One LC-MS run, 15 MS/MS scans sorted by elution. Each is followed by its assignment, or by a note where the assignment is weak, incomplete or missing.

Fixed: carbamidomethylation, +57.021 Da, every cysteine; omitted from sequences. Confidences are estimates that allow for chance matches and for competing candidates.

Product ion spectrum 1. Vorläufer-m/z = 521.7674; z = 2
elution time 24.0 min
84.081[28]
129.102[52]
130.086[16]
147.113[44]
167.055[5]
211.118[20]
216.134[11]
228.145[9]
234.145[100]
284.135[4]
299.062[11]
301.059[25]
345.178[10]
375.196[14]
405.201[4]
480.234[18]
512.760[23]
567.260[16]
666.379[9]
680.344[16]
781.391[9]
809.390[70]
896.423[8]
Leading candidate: ARHDSIESK
Match probability: 0.99
Mods: none
Formula: C42H71N15O16
Calculated monoisotopic mass: 1041.5203 Da
Share of listed intensity explained: 88%
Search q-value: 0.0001
Precursor neutral mass: 1041.520 Da
Fragment annotation: {"234.145": "y2", "809.390": "b7", "129.102": "y1-H2O", "147.113": "y1", "84.081": "K-NH3 immonium", "512.760": "p-H2O²⁺", "211.118": "b2-NH3", "480.234": "b4", "130.086": "y1-NH3", "567.260": "b5", "680.344": "b6", "216.134": "y2-H2O", "345.178": "y3-H2O", "781.391": "a7", "228.145": "b2", "896.423": "b8", "405.201": "b7²⁺", "284.135": "b5²⁺"}

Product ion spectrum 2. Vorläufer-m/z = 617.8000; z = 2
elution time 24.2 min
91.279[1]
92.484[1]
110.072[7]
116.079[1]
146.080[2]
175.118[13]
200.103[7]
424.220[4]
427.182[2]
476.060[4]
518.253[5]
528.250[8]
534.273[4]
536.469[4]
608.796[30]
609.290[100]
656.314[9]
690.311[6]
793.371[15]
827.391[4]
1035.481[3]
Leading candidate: QALEHQHSER
Match probability: 0.99
Mods: none
Formula: C50H79N19O18
Calculated monoisotopic mass: 1233.5850 Da
Share of listed intensity explained: 91%
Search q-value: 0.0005
Precursor neutral mass: 1233.585 Da
Fragment annotation: {"609.290": "p-NH3²⁺", "608.796": "p-H2O²⁺", "793.371": "y6", "175.118": "y1", "656.314": "y5", "528.250": "y4", "200.103": "b2", "110.072": "H immonium", "690.311": "b6-NH3", "518.253": "y8²⁺", "827.391": "b7-NH3", "424.220": "b4-H2O", "1035.481": "y8"}

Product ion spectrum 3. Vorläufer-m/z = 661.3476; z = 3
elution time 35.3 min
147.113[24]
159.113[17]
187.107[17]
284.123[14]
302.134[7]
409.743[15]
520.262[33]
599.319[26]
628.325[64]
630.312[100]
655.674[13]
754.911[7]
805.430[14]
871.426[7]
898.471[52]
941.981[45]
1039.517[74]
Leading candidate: VSDATNVKKPAGPDQANAAK
Match probability: 0.90
Mods: none
Formula: C83H140N26O30
Calculated monoisotopic mass: 1981.0229 Da
Share of listed intensity explained: 73%
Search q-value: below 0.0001
Precursor neutral mass: 1981.021 Da
Fragment annotation: {"1039.517": "y11", "628.325": "y19³⁺", "898.471": "y18²⁺", "941.981": "y19²⁺", "520.262": "y11²⁺", "147.113": "y1", "159.113": "a2", "187.107": "b2", "805.430": "y16²⁺", "284.123": "b3-H2O", "655.674": "p-NH3³⁺", "302.134": "b3", "754.911": "y15²⁺", "871.426": "y9"}

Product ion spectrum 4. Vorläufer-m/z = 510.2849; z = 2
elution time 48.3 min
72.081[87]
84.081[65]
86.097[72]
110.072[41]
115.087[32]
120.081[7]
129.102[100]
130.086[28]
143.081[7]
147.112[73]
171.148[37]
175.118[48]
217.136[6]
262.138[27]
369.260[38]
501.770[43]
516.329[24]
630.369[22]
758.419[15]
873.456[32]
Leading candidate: RIVFNQDK
Match probability: 0.99
Mods: none
Formula: C45H74N14O13
Calculated monoisotopic mass: 1018.5560 Da
Share of listed intensity explained: 77%
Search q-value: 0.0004
Precursor neutral mass: 1018.555 Da
Fragment annotation: {"129.102": "y1-H2O", "72.081": "V immonium", "147.112": "y1", "86.097": "L/I immonium", "84.081": "K-NH3 immonium", "501.770": "p-NH3²⁺", "369.260": "b3", "873.456": "b7", "130.086": "y1-NH3", "262.138": "y2", "516.329": "b4", "630.369": "b5", "120.081": "F immonium"}

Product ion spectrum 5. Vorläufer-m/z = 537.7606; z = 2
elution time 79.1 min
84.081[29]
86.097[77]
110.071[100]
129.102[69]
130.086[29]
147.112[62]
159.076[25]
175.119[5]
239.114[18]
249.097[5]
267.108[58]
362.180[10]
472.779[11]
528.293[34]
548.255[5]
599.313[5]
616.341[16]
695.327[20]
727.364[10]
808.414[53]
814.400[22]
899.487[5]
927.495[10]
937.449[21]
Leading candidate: HELFAGGMGR
Match probability: 0.99
Mods: none
Formula: C46H71N15O13S
Calculated monoisotopic mass: 1073.5076 Da
Share of listed intensity explained: 53%
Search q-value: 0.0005
Precursor neutral mass: 1073.507 Da
Fragment annotation: {"110.071": "H immonium", "86.097": "L/I immonium", "267.108": "b2", "808.414": "y8", "937.449": "y9", "695.327": "y7", "239.114": "y5²⁺", "362.180": "b3-H2O", "175.119": "y1", "249.097": "b2-H2O", "548.255": "y6"}

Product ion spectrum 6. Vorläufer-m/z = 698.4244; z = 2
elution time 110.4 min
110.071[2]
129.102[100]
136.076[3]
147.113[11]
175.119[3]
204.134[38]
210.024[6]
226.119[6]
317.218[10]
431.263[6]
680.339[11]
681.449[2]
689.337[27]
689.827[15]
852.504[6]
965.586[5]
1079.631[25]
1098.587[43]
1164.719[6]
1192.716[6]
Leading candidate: VRNVIVNGINIGK
Match probability: 0.99
Mods: none
Formula: C61H110N20O17
Calculated monoisotopic mass: 1394.8358 Da
Share of listed intensity explained: 64%
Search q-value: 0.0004
Precursor neutral mass: 1394.834 Da
Fragment annotation: {"129.102": "y1-H2O", "204.134": "y2", "1079.631": "b10", "147.113": "y1", "317.218": "y3", "1192.716": "b11", "852.504": "b8", "431.263": "y4", "1164.719": "a11", "965.586": "b9"}

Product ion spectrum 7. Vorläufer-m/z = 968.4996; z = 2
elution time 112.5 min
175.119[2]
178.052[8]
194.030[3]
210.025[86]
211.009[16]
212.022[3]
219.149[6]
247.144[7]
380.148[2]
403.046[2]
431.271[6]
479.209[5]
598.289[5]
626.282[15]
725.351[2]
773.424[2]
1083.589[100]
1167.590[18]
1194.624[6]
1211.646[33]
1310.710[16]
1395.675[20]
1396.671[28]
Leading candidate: VFTDYVQPNVQVDQKR
Match probability: 0.90
Mods: none
Formula: C86H134N24O27
Calculated monoisotopic mass: 1934.9850 Da
Share of listed intensity explained: 53%
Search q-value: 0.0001
Precursor neutral mass: 1934.985 Da
Fragment annotation: {"1083.589": "y9", "1211.646": "y10", "1310.710": "y11", "626.282": "b5", "247.144": "b2", "431.271": "y3", "1194.624": "y10-NH3", "219.149": "a2", "598.289": "a5", "479.209": "TDYV internal", "773.424": "y6", "175.119": "y1", "725.351": "b6", "380.148": "TDY internal"}

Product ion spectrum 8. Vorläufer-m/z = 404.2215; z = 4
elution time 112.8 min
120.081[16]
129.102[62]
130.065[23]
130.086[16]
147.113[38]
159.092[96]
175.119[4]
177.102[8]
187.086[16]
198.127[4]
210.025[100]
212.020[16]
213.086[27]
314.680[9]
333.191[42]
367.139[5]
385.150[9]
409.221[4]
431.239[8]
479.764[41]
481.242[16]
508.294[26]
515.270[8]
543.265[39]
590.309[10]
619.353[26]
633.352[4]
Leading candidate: AREWLPDIKEAASK
Match probability: 0.90
Mods: none
Formula: C72H116N20O22
Calculated monoisotopic mass: 1612.8573 Da
Share of listed intensity explained: 46%
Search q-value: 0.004
Precursor neutral mass: 1612.857 Da
Fragment annotation: {"159.092": "W immonium", "129.102": "y1-H2O", "479.764": "y9²⁺", "543.265": "b4", "147.113": "y1", "130.086": "y1-NH3", "431.239": "y8²⁺", "515.270": "a4", "633.352": "y6"}

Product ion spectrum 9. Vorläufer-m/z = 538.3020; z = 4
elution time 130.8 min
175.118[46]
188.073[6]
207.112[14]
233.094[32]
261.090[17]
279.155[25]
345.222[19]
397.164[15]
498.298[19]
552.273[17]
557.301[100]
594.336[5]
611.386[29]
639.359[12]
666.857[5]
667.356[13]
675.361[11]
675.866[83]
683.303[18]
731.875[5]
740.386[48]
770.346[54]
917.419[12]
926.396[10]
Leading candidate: NKAAILVANKIDNIDPDVAR
Match probability: 0.90
Mods: none
Formula: C93H160N28O30
Calculated monoisotopic mass: 2149.1855 Da
Share of listed intensity explained: 39%
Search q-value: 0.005
Precursor neutral mass: 2149.179 Da
Fragment annotation: {"557.301": "y5", "175.118": "y1", "611.386": "b6", "279.155": "y5²⁺", "345.222": "y3", "498.298": "b5"}

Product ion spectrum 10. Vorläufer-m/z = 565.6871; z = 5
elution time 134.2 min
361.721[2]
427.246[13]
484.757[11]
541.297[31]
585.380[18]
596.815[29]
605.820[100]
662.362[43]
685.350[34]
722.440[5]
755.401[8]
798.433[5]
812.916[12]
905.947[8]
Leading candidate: LKEAGADINTGEDWIELDMHGKRPK picked at isotope +1
Match probability: 0.90
Mods: none
Formula: C122H195N35O40S
Calculated monoisotopic mass: 2822.4021 Da
Share of listed intensity explained: 100%
Precursor neutral mass: 2823.399 Da (M+1 peak)
Fragment annotation: {"605.820": "y10²⁺", "662.362": "y11²⁺", "685.350": "b7", "541.297": "y9²⁺", "596.815": "y10-H2O²⁺", "585.380": "y5", "427.246": "y7²⁺", "812.916": "y13²⁺", "484.757": "y8²⁺", "755.401": "y12²⁺", "905.947": "y15²⁺", "722.440": "y6", "798.433": "b8", "361.721": "y6²⁺"}

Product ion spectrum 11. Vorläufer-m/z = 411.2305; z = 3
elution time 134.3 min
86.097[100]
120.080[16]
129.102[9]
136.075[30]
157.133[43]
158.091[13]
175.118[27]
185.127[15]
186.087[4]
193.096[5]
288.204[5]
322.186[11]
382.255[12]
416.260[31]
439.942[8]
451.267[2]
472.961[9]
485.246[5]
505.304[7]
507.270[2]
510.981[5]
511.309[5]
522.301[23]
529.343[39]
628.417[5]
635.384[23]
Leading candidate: NAYGPTVLQLR
Match probability: 0.99
Mods: none
Formula: C55H90N16O16
Calculated monoisotopic mass: 1230.6721 Da
Share of listed intensity explained: 56%
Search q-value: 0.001
Precursor neutral mass: 1230.670 Da
Fragment annotation: {"86.097": "L/I immonium", "529.343": "y4", "416.260": "y3", "136.075": "Y immonium", "175.118": "y1", "158.091": "a2", "288.204": "y2", "628.417": "y5", "186.087": "b2"}

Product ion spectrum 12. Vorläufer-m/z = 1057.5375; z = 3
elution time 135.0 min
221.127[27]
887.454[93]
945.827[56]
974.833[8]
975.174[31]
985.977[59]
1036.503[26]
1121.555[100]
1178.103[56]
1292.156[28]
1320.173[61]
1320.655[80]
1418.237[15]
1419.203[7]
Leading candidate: TFSPVGGGLIGITPGAQGNTNKTDPEETRQK
Match probability: 0.60
Precursor neutral mass: 3169.591 Da
Fragment annotation: {"1121.555": "y21²⁺", "887.454": "y7", "1320.173": "b27²⁺", "985.977": "y18²⁺", "1178.103": "y22²⁺", "945.827": "y28³⁺", "221.127": "a2", "1036.503": "y19²⁺", "1418.237": "y28²⁺", "974.833": "y29³⁺"}

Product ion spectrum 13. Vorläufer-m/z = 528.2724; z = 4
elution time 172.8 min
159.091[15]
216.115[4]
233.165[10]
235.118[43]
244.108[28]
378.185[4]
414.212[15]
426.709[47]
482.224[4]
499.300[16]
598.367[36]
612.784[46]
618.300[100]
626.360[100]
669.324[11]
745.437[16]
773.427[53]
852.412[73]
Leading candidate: RGEALVFLGWEPHPMNTR
Match probability: 0.45
Lower-ranked matches: RGEAIVFLGWEPHPMNTR (0.45)
The sequence fits with Ile and with Leu.
Precursor neutral mass: 2109.060 Da
Fragment annotation for the leading candidate: {"626.360": "b6", "618.300": "y5", "852.412": "y7", "773.427": "b7", "426.709": "y7²⁺", "612.784": "y10²⁺", "235.118": "PH internal", "598.367": "a6", "244.108": "GW internal", "745.437": "a7", "414.212": "b4", "159.091": "W immonium", "669.324": "y11²⁺", "378.185": "y6²⁺", "482.224": "y8-H2O²⁺"}

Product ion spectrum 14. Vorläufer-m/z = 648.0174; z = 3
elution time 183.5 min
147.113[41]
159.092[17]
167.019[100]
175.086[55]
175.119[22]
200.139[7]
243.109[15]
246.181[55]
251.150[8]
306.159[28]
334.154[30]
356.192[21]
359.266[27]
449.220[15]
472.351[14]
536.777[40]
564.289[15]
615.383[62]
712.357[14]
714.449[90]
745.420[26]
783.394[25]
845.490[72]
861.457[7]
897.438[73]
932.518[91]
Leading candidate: FWLHQANLSMNQLIVK
Match probability: 0.99
Mods: none
Formula: C90H140N24O22S
Calculated monoisotopic mass: 1941.0295 Da
Share of listed intensity explained: 66%
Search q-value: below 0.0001
Precursor neutral mass: 1941.030 Da
Fragment annotation: {"932.518": "y8", "714.449": "y6", "897.438": "b7", "845.490": "y7", "246.181": "y2", "147.113": "y1", "334.154": "b2", "306.159": "a2", "359.266": "y3", "783.394": "b6", "356.192": "NQL internal", "159.092": "W immonium", "449.220": "b7²⁺", "243.109": "NQ internal", "712.357": "b5", "472.351": "y4", "251.150": "LH internal"}

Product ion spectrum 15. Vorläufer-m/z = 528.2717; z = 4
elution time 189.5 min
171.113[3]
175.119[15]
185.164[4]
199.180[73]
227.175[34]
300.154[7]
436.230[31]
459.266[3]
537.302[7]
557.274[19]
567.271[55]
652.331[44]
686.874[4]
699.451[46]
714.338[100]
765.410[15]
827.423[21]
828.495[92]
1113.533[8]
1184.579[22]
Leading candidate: IGEAVKVEDGDAVIFMNFR
Match probability: 0.99
Mods: none
Formula: C94H148N24O29S
Calculated monoisotopic mass: 2109.0565 Da
Share of listed intensity explained: 47%
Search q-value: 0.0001
Precursor neutral mass: 2109.058 Da
Fragment annotation: {"714.338": "y5", "567.271": "y4", "436.230": "y3", "1184.579": "b12", "827.423": "y6", "557.274": "b11²⁺", "175.119": "y1", "1113.533": "b11", "300.154": "b3", "171.113": "b2"}

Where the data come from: This one is from Pseudomonas putida KT2440. Conditions of this sample: strain: PaW85 (KT2440 isogenic); material: whole cells; genotype: wild type; medium: M9 glucose + casamino acids; time: mid-log phase. Protease used: trypsin. The mass spectrometer used for acquisition was LTQ Orbitrap XL.